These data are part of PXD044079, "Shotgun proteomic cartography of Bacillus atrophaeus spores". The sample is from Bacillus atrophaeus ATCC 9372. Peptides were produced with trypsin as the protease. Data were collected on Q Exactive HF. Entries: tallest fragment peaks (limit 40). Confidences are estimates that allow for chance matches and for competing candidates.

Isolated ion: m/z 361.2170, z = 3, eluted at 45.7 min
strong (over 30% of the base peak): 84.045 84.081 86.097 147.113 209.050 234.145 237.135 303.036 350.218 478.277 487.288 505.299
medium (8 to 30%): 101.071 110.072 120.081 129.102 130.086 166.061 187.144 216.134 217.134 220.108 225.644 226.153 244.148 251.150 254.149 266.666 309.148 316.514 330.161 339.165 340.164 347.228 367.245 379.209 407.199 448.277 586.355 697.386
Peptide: VHIQVGTLSK (99%)
Explained intensity: 68% | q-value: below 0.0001 | Source protein: 8-amino-7-ketopelargonate synthase (BATR1942_06300, A0ABM5LWI7) | Residues: 230-239 | Measured neutral mass: 1080.629 Da | Stretches of unproven order: V1-H2
Matched peaks: {"imm. Q-NH3": 84.045, "imm. K-NH3": 84.081, "imm. L/I": 86.097, "imm. Q": 101.071, "imm. H": 110.072, "y1-H2O": 129.102, "y1-NH3": 130.086, "y1": 147.113, "y2-H2O": 216.134, "y2": 234.145, "b2": 237.135, "y5-H2O++": 244.148, "int. HI": 251.150, "y3": 347.228, "b3": 350.218, "int. HIQ": 379.209, "y4": 448.277, "b4": 478.277, "y5-H2O": 487.288, "y5": 505.299, "y6-H2O": 586.355}